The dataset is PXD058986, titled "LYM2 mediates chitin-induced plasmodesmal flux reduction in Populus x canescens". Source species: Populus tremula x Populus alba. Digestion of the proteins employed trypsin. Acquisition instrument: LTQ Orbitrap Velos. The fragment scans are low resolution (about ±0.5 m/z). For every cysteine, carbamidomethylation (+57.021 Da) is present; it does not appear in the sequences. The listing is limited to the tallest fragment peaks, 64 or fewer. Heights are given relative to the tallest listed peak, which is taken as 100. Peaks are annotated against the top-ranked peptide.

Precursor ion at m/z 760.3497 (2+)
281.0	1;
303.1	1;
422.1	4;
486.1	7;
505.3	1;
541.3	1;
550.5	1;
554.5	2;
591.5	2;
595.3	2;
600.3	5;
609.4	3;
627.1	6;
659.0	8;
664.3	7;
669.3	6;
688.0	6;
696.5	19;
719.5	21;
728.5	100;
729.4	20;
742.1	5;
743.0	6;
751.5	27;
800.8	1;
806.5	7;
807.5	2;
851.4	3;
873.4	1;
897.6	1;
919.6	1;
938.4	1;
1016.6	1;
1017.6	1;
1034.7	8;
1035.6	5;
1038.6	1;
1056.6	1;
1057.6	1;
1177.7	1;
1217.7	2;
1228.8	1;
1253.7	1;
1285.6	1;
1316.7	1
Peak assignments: none
Leading candidate: no peptide assigned
Neutral mass: 1518.685 Da